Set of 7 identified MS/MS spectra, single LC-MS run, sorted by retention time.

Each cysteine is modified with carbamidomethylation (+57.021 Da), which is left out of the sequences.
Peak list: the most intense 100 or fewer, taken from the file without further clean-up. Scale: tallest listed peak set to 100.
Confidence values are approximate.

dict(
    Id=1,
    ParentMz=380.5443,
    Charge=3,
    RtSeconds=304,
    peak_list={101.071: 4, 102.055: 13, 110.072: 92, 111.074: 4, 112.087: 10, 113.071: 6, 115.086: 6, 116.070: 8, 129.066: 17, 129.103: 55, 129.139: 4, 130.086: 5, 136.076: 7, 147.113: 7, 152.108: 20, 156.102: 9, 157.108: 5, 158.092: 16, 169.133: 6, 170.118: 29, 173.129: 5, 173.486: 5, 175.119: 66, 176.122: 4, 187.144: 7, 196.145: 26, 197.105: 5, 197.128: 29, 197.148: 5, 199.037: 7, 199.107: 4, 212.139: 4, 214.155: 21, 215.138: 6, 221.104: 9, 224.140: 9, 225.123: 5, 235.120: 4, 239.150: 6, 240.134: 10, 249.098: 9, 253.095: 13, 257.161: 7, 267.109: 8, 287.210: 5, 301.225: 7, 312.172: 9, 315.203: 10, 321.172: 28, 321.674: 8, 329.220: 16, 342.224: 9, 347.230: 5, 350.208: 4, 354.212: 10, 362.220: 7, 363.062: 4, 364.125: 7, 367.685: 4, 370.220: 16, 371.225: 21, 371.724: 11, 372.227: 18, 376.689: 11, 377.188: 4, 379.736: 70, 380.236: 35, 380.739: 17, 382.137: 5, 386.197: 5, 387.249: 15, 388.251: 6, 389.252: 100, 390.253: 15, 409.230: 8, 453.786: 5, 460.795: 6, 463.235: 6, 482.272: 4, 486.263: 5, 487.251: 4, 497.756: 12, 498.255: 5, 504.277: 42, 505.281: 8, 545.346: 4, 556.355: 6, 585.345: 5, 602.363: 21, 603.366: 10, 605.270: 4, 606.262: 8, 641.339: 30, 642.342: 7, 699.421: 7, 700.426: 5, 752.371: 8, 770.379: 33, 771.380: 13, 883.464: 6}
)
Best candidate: KQIEHDK(hib)R - 0.90
Formula: C48H82N16O16; Measured neutral mass: 1138.611 Da
Labelled peaks:
175.119  y1
389.252  y2
504.277  y3
641.339  y4
321.172  y4²⁺
770.379  y5
883.464  y6
257.161  b2
157.108  y1-H2O
158.092  y1-NH3
486.263  y3-H2O
487.251  y3-NH3
752.371  y5-H2O
376.689  y5-H2O²⁺
497.756  y7-NH3²⁺
239.150  b2-H2O
240.134  b2-NH3
249.098  internal EH-H2O
253.095  internal HD
267.109  internal EH
364.125  internal EHD-H2O
382.137  internal EHD
101.071  imm(Q)
102.055  imm(E)
110.072  imm(H)
112.087  imm(R-NH3)
111.074  imm(H) 13C
176.122  y1 13C
321.674  y4²⁺ 13C
377.188  y5-H2O²⁺ 13C
390.253  y2 13C
498.255  y7-NH3²⁺ 13C
505.281  y3 13C
642.342  y4 13C
771.380  y5 13C

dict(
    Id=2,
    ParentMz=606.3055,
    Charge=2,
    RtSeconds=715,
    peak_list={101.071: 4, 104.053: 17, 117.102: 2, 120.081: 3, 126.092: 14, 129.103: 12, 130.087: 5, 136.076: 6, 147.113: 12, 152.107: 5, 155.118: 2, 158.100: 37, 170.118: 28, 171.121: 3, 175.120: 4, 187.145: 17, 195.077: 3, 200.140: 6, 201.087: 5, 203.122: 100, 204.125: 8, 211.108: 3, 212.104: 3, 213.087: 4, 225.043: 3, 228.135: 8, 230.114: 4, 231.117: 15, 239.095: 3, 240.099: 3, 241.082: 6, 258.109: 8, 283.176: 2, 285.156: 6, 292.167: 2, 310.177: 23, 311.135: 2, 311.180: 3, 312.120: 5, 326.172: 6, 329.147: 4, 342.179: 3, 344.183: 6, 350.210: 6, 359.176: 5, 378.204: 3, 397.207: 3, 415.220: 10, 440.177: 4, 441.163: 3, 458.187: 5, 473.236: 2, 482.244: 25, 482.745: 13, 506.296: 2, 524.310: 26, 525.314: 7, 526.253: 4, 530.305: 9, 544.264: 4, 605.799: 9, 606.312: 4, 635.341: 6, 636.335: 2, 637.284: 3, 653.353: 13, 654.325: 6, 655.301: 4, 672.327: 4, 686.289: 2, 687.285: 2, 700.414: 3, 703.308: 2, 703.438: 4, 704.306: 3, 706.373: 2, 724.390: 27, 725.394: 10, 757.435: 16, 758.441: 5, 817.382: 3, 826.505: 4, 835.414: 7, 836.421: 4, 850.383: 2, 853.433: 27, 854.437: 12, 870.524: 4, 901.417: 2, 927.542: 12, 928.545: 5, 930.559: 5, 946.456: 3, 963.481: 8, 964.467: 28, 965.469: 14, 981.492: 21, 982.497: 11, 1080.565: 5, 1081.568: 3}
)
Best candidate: MVQEAEK(hib)YK - 0.90
Formula: C53H86N12O18S; From protein: Heat shock cognate 71 kDa protein (Hspa8, P63017); Location: 518-526; Measured neutral mass: 1210.596 Da
Labelled peaks:
147.113  y1
310.177  y2
524.310  y3
653.353  y4
724.390  y5
853.433  y6
981.492  y7
1080.565  y8
231.117  b2
359.176  b3
129.103  y1-H2O
130.087  y1-NH3
292.167  y2-H2O
506.296  y3-H2O
635.341  y4-H2O
706.373  y5-H2O
963.481  y7-H2O
964.467  y7-NH3
482.244  y7-H2O²⁺
203.122  a2
200.140  internal VQ-CO
201.087  internal EA
228.135  internal VQ
230.114  internal QE-CO
240.099  internal QE-H2O
258.109  internal QE
311.135  internal QEA-H2O
326.172  internal EK(hib)-H2O
329.147  internal QEA
344.183  internal EK(hib)
350.210  internal K(hib)Y-CO
378.204  internal K(hib)Y
397.207  internal AEK(hib)-H2O
415.220  internal AEK(hib)
458.187  internal QEAE
544.264  internal EAEK(hib)
101.071  imm(Q)
104.053  imm(M)
136.076  imm(Y)
204.125  a2 13C
311.180  y2 13C
482.745  y7-H2O²⁺ 13C
525.314  y3 13C
725.394  y5 13C
854.437  y6 13C
965.469  y7-NH3 13C
982.497  y7 13C
1081.568  y8 13C

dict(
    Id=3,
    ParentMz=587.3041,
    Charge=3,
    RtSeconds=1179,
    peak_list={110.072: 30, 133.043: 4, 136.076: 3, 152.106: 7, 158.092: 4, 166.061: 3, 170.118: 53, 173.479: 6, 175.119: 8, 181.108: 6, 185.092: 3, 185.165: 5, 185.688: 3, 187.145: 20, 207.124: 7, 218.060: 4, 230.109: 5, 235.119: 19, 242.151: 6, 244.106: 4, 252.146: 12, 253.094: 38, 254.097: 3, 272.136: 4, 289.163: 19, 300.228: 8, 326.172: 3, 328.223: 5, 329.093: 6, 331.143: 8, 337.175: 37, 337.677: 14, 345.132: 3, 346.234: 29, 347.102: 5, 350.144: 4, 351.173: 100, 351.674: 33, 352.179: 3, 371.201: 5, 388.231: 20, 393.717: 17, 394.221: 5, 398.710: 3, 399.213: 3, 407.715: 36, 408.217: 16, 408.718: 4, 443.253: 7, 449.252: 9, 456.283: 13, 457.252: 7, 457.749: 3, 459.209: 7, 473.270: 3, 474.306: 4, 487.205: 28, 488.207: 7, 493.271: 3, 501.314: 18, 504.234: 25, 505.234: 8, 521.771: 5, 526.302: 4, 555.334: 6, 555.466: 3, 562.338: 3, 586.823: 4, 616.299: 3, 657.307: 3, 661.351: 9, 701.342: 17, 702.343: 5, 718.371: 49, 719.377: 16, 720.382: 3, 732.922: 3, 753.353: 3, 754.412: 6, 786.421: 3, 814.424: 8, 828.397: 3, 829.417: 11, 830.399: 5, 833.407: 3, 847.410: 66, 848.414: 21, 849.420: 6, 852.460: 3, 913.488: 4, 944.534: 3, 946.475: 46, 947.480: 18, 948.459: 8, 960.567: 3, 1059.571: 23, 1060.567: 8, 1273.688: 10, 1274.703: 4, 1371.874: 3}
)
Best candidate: HDPHK(hib)LVEGCLVGGR - 0.90
Formula: C75H122N24O23S; From protein: NADH dehydrogenase [ubiquinone] flavoprotein 1, mitochondrial (Ndufv1, Q91YT0); Location: 133-147; Measured neutral mass: 1758.890 Da
Labelled peaks:
175.119  y1
289.163  y3
388.231  y4
501.314  y5
661.351  y6
718.371  y7
847.410  y8
946.475  y9
1059.571  y10
1273.688  y11
754.412  y13²⁺
253.094  b2
350.144  b3
487.205  b4
244.106  b4²⁺
701.342  b5
351.173  b5²⁺
814.424  b6
407.715  b6²⁺
913.488  b7
457.252  b7²⁺
521.771  b8²⁺
158.092  y1-NH3
272.136  y3-NH3
371.201  y4-NH3
830.399  y8-NH3
398.710  b6-H2O²⁺
459.209  a4
207.124  internal PH-CO
218.060  internal GC
235.119  internal PH
300.228  internal K(hib)L-CO
328.223  internal K(hib)L
329.093  internal EGC-H2O
331.143  internal GCL
347.102  internal EGC
449.252  internal PHK(hib)
562.338  internal PHK(hib)L
110.072  imm(H)
133.043  imm(C(cam))
254.097  b2 13C
351.674  b5²⁺ 13C
352.179  b5²⁺ 13C2
408.217  b6²⁺ 13C
408.718  b6²⁺ 13C2
457.749  b7²⁺ 13C
488.207  b4 13C
702.343  b5 13C
719.377  y7 13C
720.382  y7 13C2
848.414  y8 13C
849.420  y8 13C2
947.480  y9 13C
1060.567  y10 13C

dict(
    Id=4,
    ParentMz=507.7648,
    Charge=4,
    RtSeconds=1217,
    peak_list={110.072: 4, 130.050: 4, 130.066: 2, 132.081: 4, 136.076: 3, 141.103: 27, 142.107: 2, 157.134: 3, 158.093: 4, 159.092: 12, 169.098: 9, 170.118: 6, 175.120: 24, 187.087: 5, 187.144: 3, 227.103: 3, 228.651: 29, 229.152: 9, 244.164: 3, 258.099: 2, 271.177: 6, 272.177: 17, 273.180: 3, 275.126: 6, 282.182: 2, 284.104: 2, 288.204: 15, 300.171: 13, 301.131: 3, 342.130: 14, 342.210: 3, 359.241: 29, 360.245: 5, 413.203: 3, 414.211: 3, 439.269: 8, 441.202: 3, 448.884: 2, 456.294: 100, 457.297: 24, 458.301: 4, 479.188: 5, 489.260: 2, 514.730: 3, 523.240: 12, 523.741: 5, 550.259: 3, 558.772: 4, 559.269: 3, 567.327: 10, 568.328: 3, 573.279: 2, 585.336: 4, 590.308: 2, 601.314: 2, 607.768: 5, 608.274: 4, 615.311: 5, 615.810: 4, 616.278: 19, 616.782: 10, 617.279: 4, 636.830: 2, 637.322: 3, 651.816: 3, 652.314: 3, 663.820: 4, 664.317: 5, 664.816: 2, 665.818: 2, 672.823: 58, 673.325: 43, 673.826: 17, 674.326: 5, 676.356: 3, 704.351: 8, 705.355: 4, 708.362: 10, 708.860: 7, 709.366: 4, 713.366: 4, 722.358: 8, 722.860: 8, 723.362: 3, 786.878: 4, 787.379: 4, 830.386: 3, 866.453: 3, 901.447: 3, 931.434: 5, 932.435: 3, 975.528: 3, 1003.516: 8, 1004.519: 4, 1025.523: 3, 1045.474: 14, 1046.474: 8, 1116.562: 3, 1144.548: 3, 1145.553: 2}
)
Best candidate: LWNTK(hib)HHPEDVEPALR - 0.85; anything else - 0.15
Formula: C91H138N26O27; Measured neutral mass: 2027.030 Da
Labelled peaks:
175.120  y1
288.204  y2
359.241  y3
456.294  y4
228.651  y4²⁺
585.336  y5
1025.523  y9
300.171  b2
414.211  b3
866.453  b6
1003.516  b7
615.311  b9²⁺
672.823  b10²⁺
448.884  b10³⁺
722.358  b11²⁺
786.878  b12²⁺
158.093  y1-NH3
271.177  y2-NH3
439.269  y4-NH3
567.327  y5-H2O
573.279  y10-NH3²⁺
663.820  b10-H2O²⁺
272.177  a2
141.103  internal PA-CO
169.098  internal PA
227.103  internal PE
275.126  internal HH
282.182  internal PAL
301.131  internal WN
342.130  internal PED
441.202  internal PEDV
479.188  internal HPED
489.260  internal K(hib)HH
590.308  internal TK(hib)HH
110.072  imm(H)
159.092  imm(W)
142.107  internal PA-CO 13C
229.152  y4²⁺ 13C
273.180  a2 13C
360.245  y3 13C
457.297  y4 13C
458.301  y4 13C2
568.328  y5-H2O 13C
615.810  b9²⁺ 13C
664.317  b10-H2O²⁺ 13C
664.816  b10-H2O²⁺ 13C2
673.325  b10²⁺ 13C
673.826  b10²⁺ 13C2
674.326  b10²⁺ 13C3
722.860  b11²⁺ 13C
723.362  b11²⁺ 13C2
787.379  b12²⁺ 13C
1004.519  b7 13C

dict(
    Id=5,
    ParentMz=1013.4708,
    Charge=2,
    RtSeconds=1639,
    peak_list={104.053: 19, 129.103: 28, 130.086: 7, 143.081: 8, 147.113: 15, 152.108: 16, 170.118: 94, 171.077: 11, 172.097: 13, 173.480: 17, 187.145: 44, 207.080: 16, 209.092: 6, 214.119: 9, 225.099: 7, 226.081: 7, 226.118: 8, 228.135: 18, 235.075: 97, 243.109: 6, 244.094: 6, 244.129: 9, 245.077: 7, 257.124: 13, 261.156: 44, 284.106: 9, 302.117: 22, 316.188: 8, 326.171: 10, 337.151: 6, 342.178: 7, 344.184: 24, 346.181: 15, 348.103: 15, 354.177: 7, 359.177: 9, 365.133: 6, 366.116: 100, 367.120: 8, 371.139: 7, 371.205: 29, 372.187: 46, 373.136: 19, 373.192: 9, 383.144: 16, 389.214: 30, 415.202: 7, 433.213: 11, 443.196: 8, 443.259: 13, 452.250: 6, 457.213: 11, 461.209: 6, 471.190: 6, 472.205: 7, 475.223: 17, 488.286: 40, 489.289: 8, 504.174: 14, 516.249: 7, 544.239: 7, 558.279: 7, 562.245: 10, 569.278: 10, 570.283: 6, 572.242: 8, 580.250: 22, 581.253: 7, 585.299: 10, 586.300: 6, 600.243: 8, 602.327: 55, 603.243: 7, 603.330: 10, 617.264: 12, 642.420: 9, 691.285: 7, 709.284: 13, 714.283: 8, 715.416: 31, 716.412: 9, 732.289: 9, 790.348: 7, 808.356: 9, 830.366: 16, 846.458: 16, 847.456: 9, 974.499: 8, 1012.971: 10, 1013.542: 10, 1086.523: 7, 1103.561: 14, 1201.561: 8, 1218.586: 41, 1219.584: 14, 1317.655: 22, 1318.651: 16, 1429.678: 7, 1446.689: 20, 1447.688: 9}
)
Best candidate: M(ox)SMK(hib)EVDEQMLNVQNK - 0.90
Formula: C82H140N22O31S3; Measured neutral mass: 2024.927 Da
Labelled peaks:
147.113  y1
261.156  y2
389.214  y3
488.286  y4
602.327  y5
715.416  y6
846.458  y7
974.499  y8
1103.561  y9
1218.586  y10
1317.655  y11
1446.689  y12
235.075  b2
366.116  b3
580.250  b4
709.284  b5
808.356  b6
129.103  y1-H2O
130.086  y1-NH3
244.129  y2-NH3
371.205  y3-H2O
372.187  y3-NH3
585.299  y5-NH3
1086.523  y9-NH3
1201.561  y10-NH3
1429.678  y12-NH3
171.077  b2-CH4SO
302.117  b3-CH4SO
348.103  b3-H2O
516.249  b4-CH4SO
562.245  b4-H2O
691.285  b5-H2O
790.348  b6-H2O
207.080  a2
214.119  internal NV
228.135  internal LN
243.109  internal QN
245.077  internal DE
316.188  internal K(hib)E-CO
326.171  internal K(hib)E-H2O
342.178  internal NVQ
344.184  internal K(hib)E
346.181  internal MK(hib)
359.177  internal MLN
373.136  internal DEQ
373.192  internal QML
415.202  internal SMK(hib)-H2O
433.213  internal SMK(hib)
457.213  internal MK(hib)E-H2O
472.205  internal VDEQ
475.223  internal MK(hib)E
504.174  internal DEQM
558.279  internal K(hib)EVD
104.053  imm(M)
367.120  b3 13C
489.289  y4 13C
581.253  b4 13C
586.300  y5-NH3 13C
603.330  y5 13C
847.456  y7 13C
1219.584  y10 13C
1318.651  y11 13C
1447.688  y12 13C

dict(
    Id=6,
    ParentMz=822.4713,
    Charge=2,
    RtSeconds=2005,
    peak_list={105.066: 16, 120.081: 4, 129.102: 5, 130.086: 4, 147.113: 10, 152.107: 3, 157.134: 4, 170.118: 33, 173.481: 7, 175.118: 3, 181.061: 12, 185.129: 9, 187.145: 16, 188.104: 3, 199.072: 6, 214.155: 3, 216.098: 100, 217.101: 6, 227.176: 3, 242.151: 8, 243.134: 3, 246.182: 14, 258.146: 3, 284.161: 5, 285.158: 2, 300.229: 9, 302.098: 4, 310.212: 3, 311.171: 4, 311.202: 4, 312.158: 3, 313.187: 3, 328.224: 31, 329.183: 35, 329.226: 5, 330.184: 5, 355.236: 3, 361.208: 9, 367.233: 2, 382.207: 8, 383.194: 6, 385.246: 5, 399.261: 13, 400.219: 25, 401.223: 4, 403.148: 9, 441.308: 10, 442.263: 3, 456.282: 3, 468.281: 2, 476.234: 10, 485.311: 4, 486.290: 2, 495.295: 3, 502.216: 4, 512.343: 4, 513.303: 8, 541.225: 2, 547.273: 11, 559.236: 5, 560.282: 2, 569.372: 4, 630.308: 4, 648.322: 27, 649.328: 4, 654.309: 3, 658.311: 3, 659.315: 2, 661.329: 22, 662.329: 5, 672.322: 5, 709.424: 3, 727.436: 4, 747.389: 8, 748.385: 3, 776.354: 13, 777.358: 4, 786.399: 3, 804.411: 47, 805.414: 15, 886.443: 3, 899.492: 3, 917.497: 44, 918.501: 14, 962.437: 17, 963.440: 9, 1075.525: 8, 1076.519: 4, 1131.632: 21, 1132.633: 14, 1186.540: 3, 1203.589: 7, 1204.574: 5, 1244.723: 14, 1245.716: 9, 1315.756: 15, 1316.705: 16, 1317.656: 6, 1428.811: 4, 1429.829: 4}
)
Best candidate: SQIALK(hib)LGVTADDVK - 0.90
Formula: C72H126N18O25; From protein: Malate dehydrogenase, cytoplasmic (Mdh1, P14152); Location: 165-179; Measured neutral mass: 1642.928 Da
Labelled peaks:
147.113  y1
246.182  y2
361.208  y3
476.234  y4
547.273  y5
648.322  y6
747.389  y7
804.411  y8
917.497  y9
1131.632  y10
1244.723  y11
1315.756  y12
216.098  b2
329.183  b3
400.219  b4
513.303  b5
727.436  b6
129.102  y1-H2O
130.086  y1-NH3
630.308  y6-H2O
786.399  y8-H2O
899.492  y9-H2O
199.072  b2-NH3
311.171  b3-H2O
312.158  b3-NH3
382.207  b4-H2O
383.194  b4-NH3
495.295  b5-H2O
709.424  b6-H2O
188.104  a2
485.311  a5
157.134  internal IA-CO
185.129  internal IA
214.155  internal QI-CO
242.151  internal QI
258.146  internal GVT
300.229  internal LK(hib)-CO
302.098  internal ADD
313.187  internal QIA
328.224  internal LK(hib)
385.246  internal K(hib)LG
399.261  internal ALK(hib)
403.148  internal TADD
441.308  internal LK(hib)L
512.343  internal IALK(hib)
217.101  b2 13C
329.226  internal LK(hib) 13C
330.184  b3 13C
401.223  b4 13C
649.328  y6 13C
805.414  y8 13C
918.501  y9 13C
1132.633  y10 13C
1245.716  y11 13C

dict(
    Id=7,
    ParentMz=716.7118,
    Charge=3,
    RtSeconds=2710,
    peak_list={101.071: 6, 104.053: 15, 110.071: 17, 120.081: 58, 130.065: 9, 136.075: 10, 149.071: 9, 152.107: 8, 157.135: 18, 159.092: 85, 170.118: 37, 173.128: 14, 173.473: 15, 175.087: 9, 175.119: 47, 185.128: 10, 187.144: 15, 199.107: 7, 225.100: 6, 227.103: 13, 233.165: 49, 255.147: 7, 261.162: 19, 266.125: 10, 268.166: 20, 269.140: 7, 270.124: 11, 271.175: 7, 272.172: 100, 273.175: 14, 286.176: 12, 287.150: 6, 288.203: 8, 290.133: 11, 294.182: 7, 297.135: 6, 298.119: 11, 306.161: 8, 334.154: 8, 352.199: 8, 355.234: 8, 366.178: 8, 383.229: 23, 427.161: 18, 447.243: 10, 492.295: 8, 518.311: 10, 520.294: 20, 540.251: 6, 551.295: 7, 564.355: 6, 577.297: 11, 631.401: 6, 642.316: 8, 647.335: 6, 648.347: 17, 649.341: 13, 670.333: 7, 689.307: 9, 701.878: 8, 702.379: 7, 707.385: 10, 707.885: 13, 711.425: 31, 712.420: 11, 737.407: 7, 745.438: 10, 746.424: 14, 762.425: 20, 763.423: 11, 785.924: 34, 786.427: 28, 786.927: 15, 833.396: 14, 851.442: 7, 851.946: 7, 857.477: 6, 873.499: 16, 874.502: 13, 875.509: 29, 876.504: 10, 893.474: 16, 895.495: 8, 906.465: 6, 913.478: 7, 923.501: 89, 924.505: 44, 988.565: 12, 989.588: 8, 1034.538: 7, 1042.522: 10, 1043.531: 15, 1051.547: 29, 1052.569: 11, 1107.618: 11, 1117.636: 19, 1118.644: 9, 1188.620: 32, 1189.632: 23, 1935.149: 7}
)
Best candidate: LFWMPAK(hib)HQPDFIYLR - 0.90
Formula: C105H150N24O23S; From protein: Sodium-driven chloride bicarbonate exchanger (Slc4a10, Q5DTL9); Location: 961-976; Measured neutral mass: 2147.114 Da
Labelled peaks:
175.119  y1
288.203  y2
564.355  y4
711.425  y5
923.501  y7
1051.547  y8
1188.620  y9
701.878  y10²⁺
737.407  y11²⁺
785.924  y12²⁺
851.442  y13²⁺
261.162  b2
447.243  b3
271.175  y2-NH3
906.465  y7-NH3
1034.538  y8-NH3
233.165  a2
383.229  internal PAK(hib)
551.295  internal AK(hib)HQ
648.347  internal PAK(hib)HQ
101.071  imm(Q)
104.053  imm(M)
110.071  imm(H)
120.081  imm(F)
136.075  imm(Y)
159.092  imm(W)
702.379  y10²⁺ 13C
786.427  y12²⁺ 13C
786.927  y12²⁺ 13C2
851.946  y13²⁺ 13C
924.505  y7 13C
1189.632  y9 13C

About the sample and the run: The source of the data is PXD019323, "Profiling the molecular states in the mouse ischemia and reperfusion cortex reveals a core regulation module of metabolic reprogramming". Biological source: Mus musculus. Enzymatic digestion was performed using trypsin. Fragmentation: HCD; instrument: Q Exactive Plus.